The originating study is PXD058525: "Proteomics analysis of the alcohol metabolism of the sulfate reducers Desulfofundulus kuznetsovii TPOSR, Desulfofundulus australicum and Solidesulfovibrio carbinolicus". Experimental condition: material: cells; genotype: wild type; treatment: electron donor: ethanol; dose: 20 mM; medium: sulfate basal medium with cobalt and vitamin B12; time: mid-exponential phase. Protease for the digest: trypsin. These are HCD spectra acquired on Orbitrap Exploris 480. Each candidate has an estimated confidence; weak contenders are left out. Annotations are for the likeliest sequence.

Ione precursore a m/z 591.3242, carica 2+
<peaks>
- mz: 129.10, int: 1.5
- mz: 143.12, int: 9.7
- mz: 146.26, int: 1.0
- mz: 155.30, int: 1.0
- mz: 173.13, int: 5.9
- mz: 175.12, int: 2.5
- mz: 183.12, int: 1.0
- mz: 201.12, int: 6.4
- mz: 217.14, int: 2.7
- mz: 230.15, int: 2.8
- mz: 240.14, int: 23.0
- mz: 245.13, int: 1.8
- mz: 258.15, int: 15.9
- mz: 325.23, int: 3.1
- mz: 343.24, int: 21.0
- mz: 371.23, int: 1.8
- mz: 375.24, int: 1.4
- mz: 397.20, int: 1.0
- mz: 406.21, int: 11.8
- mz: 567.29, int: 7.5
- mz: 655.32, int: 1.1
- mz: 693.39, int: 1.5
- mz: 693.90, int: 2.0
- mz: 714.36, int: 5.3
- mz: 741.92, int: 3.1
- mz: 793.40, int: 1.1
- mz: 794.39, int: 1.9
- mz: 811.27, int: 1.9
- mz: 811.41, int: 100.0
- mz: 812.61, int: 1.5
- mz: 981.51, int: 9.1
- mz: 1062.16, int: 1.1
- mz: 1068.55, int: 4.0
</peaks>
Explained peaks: {"y1": 175.12, "y5": 567.29, "y6": 714.36, "y7": 811.41, "y7^2": 406.21, "y9": 981.51, "y10": 1068.55, "b2": 201.12, "b3": 258.15, "b4": 371.23, "y7-H2O": 793.40, "y7-NH3": 794.39, "y7-H2O^2": 397.20, "b2-H2O": 183.12, "b3-H2O": 240.14, "a2": 173.13, "a3": 230.15, "a4": 343.24, "int(PF-CO)": 217.14, "int(PF)": 245.13}
Plausible peptides:
1) LSGIPFSFSAR: secure
PTMs: none
Error: +8.3 ppm
Neutral mass: 1180.634 Da
Order taken from the database: S7-A10